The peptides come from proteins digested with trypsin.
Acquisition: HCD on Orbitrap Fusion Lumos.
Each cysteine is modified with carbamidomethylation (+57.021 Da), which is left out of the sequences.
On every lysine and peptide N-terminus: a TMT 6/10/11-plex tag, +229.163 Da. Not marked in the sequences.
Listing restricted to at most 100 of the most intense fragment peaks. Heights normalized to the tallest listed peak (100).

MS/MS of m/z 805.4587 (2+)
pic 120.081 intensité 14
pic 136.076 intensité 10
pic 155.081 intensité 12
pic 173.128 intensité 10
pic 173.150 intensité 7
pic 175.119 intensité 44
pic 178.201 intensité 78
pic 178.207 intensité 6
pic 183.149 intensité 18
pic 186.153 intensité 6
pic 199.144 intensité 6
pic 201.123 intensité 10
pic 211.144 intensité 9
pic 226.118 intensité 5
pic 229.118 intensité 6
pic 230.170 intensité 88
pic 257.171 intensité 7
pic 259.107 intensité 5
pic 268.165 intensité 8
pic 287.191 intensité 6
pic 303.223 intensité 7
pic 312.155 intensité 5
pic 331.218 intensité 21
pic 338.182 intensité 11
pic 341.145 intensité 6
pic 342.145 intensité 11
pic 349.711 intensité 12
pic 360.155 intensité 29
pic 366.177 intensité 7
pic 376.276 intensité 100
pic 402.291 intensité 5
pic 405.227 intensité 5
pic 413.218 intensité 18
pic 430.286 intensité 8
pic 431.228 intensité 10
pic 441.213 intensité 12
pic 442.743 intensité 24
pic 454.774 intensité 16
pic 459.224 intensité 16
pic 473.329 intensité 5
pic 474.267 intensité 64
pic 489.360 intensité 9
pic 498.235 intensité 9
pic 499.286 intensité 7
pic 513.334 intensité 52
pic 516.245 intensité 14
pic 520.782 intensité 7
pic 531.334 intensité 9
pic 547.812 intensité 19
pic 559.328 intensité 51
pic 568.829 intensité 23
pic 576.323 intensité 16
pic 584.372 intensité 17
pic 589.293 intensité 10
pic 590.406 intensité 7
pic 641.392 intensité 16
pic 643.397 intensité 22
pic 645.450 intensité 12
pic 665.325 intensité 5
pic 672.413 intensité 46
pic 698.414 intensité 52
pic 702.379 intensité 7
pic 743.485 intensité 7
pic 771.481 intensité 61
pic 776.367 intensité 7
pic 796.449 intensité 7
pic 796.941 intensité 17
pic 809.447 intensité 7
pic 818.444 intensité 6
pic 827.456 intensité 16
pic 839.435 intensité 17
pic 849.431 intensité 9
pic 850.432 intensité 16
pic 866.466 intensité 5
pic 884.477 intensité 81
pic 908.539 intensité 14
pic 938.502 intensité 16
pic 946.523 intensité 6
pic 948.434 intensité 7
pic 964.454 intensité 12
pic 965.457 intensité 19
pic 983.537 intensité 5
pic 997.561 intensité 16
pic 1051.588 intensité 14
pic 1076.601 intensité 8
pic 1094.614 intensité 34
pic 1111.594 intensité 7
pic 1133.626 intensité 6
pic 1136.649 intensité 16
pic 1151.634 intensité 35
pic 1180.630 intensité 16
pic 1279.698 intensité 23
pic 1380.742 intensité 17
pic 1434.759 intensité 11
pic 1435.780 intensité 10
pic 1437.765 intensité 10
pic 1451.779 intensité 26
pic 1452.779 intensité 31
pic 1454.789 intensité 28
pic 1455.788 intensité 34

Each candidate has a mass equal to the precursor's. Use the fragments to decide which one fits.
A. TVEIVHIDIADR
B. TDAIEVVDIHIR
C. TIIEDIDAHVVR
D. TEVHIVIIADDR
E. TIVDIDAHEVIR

The answer is TVEIVHIDIADR, option A. For the b and y ions, the match counts are 18 for A, 4 for B, 5 for C, 10 for D and 8 for E.

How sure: 99%
Peak labels: 175.12: y1 +R | 474.27: y4 +IAD | 589.29: y5 +D | 702.38: y6 +I | 839.44: y7 +H | 938.50: y8 +V | 1051.59: y9 +I | 1180.63: y10 +E | 1279.70: y11 +V | 331.22: b1 +T | 430.29: b2 +V | 559.33: b3 +E | 672.41: b4 +I | 771.48: b5 +V | 908.54: b6 +H | 454.77: b6++ | 1136.65: b8 +ID | 568.83: b8++ | 303.22: a1 | 402.29: a2 | 531.33: a3 | 743.49: a5 | 796.45: prec-H2O++ | 796.94: prec-NH3++ | 366.18: int(HID) | 230.17: intact tag